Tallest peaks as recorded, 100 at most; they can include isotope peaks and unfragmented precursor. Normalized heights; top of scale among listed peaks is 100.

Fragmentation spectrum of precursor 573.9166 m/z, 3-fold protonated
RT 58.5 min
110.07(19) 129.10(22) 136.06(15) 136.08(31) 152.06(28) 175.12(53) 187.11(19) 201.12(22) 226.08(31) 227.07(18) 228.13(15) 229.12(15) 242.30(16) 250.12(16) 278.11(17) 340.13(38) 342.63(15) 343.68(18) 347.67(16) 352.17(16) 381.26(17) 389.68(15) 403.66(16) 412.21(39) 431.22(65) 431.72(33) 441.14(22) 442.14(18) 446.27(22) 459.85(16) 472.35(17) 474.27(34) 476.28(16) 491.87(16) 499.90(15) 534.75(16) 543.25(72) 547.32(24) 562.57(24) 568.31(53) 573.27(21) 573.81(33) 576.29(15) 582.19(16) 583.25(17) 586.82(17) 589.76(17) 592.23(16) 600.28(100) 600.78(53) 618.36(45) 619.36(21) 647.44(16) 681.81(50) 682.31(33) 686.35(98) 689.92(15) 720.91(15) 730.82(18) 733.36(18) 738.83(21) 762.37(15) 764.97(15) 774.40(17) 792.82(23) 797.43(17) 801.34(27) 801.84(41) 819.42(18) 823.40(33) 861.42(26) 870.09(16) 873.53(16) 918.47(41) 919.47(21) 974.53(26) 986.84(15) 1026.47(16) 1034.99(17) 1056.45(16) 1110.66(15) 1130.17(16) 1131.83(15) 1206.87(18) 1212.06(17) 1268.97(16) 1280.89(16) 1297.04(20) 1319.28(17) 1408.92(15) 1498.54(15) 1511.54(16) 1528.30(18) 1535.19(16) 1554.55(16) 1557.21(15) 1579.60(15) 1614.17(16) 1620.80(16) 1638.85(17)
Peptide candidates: {"ENNYNFDHPDALDR": "very high, 99%"}
Mods: none; Formula: C73H102N22O27; Calculated mass: 1718.7285 Da; Precursor mass error: -0.3 ppm; Backbone bonds with an ion: 8 of 13; Protein's organism: Chlamydomonas reinhardtii; Neutral mass: 1718.728 Da; Residues whose order the peaks leave open: E1-N2, F6-D7, P9-D10, A11-D13
Assigned peaks: 110.07 (Imm-H); 136.08 (Imm-Y); 175.12 (y1); 226.08 (b2-H2O); 227.07 (b2-NH3); 340.13 (b3-H2O); 343.68 (y6(2+)); 412.21 (y7(2+)); 474.27 (y4); 543.25 (y9(2+)); 600.28 (y10(2+)); 600.78 (y10(2+) iso1); 681.81 (y11(2+)); 682.31 (y11(2+) iso1); 686.35 (y6); 738.83 (y12(2+)); 823.40 (y7)

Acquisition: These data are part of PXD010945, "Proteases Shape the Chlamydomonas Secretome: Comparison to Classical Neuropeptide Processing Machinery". This sample is of Chlamydomonas reinhardtii origin. Conditions of this sample: material: soluble secretome of mating gametes; extract: SDS-PAGE gel slice, tryptic digest. The protease used was trypsin. Recorded on Orbitrap Fusion.